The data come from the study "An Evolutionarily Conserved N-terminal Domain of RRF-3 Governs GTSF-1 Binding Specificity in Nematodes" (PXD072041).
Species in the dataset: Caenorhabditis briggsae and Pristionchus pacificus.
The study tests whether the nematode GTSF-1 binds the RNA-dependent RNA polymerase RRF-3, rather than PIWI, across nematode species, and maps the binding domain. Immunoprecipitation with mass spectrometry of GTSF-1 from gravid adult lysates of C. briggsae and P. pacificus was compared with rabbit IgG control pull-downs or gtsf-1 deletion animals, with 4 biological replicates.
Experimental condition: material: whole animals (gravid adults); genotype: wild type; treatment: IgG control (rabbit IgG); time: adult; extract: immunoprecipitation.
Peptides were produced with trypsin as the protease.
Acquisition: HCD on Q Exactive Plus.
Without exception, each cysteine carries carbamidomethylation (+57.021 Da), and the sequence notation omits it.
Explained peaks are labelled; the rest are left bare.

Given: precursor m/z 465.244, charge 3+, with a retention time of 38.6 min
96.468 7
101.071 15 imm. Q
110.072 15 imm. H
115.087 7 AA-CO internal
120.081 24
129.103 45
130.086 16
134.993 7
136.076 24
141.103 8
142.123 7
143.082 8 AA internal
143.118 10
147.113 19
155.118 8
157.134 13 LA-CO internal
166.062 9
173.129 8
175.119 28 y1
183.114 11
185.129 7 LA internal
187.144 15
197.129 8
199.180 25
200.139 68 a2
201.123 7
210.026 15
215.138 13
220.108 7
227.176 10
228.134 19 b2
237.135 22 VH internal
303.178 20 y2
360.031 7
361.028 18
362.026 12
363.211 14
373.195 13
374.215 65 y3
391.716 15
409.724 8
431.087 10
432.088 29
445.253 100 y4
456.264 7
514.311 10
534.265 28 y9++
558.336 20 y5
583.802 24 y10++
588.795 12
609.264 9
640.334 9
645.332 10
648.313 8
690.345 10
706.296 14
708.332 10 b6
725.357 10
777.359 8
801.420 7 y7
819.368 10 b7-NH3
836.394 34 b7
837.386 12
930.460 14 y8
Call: NIVHEDQLAAQR
ID confidence: 99%
Modifications: none
Calculated mass: 1392.7110 Da
Share of listed intensity explained: 49%
Residues whose order the peaks leave open: N1-I2